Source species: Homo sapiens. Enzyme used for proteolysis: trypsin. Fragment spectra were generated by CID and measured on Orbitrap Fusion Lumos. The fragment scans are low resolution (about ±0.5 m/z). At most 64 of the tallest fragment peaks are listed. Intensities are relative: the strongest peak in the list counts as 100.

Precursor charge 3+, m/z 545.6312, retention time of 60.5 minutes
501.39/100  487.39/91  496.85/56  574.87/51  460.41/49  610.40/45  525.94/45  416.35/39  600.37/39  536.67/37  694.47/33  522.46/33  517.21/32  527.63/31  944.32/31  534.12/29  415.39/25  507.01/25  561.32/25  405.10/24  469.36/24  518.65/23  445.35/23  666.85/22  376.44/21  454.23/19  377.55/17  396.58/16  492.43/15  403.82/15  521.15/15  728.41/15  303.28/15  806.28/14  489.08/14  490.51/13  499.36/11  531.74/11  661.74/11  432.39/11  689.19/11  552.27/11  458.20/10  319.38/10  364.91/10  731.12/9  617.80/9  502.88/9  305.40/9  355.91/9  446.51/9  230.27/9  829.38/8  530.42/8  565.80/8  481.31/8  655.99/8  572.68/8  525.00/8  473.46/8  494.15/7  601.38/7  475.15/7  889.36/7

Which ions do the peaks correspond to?
303.28 = y2 | 416.35 = y3 | 487.39 = y4 | 600.37 = y5 | 728.41 = y6 | 364.91 = y6++ | 829.38 = y7 | 415.39 = y7++ | 499.36 = y9++ | 806.28 = b5 | 518.65 = b7++ | 574.87 = b8++ | 666.85 = b10++ | 731.12 = b11++ | 889.36 = b6-H2O | 525.94 = b8-H3PO4++ | 561.32 = b9-H3PO4++ | 454.23 = b6++ or b2-NH3 | 469.36 = b7-H3PO4++ or y4-H2O | 610.40 = a3 or b9++

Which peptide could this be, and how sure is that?
(tmt)-QLS(ph)PATQLAIQR
Estimated probability: 0.99

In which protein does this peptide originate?
Uncharacterized protein C14orf93 (C14orf93, Q9H972), residues 222 to 233.

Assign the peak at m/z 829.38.
What appears at m/z 829.38 is y7, namely the last 7 residues (TQLAIQR), charge 1+.